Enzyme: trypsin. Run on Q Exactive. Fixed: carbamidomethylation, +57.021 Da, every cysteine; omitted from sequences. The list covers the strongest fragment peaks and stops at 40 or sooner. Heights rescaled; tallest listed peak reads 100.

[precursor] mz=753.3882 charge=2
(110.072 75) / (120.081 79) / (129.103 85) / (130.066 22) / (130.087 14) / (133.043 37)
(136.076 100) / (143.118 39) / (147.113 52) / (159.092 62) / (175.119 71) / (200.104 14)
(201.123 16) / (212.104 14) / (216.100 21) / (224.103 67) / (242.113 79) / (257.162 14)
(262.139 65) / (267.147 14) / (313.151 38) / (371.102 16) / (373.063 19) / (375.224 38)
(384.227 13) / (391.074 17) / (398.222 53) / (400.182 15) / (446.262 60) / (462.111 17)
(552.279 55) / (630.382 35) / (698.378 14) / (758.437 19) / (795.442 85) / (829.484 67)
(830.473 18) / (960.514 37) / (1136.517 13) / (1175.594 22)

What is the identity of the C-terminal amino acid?
Lysine, i.e. K.

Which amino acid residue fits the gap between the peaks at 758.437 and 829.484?
Between the peaks lies a gap of 71.047, matching alanine (A), for which the residue mass is 71.037.

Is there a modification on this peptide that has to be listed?
No, there is none to report.

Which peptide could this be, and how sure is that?
GTTASQMAQALALDK, secure, 99%

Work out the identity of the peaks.
y(1)-H2O	129.103
y(1)-NH3	130.087
y(1)	147.113
b(3)-H2O	242.113
y(2)	262.139
b(4)-H2O	313.151
y(3)	375.224
internal-AQAL	384.227
b(5)-H2O	400.182
y(4)	446.262
y(6)	630.382
y(7)	758.437
y(8)	829.484
y(9)	960.514
y(11)	1175.594

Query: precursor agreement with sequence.
+4.2 ppm, based on a calculated m/z of 753.3850.

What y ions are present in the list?
y1, y2, y3, y4, y6, y7, y8, y9 and y11.

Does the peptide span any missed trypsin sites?
Missed sites: 0.